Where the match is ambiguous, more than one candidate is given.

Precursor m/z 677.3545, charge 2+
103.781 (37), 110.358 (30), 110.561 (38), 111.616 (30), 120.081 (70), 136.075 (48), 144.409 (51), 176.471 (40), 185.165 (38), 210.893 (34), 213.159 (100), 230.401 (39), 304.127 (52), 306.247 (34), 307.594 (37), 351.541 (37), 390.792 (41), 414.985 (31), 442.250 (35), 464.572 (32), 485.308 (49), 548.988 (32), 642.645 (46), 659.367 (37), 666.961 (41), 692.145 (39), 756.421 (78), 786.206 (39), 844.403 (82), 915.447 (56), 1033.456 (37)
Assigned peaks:
y5+	485.308
y7+	659.367
y8+	756.421
b3-H2O+	304.127
imm. F	120.081
imm. Y	136.075
Ranked matches:
#1 FSSLYPSSPLAGK (probable, 90%)
PTMs: none; Formula: C63H96N14O19; Error: -2.3 ppm; Intensity explained: 24%; Precursor neutral mass: 1352.694 Da

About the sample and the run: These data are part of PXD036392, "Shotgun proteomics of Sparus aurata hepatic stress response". Sample from Sparus aurata. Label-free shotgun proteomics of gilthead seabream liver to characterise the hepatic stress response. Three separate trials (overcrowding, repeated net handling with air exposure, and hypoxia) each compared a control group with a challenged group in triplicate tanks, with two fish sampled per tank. Peptides were generated by digestion with trypsin. Data were collected on Q Exactive.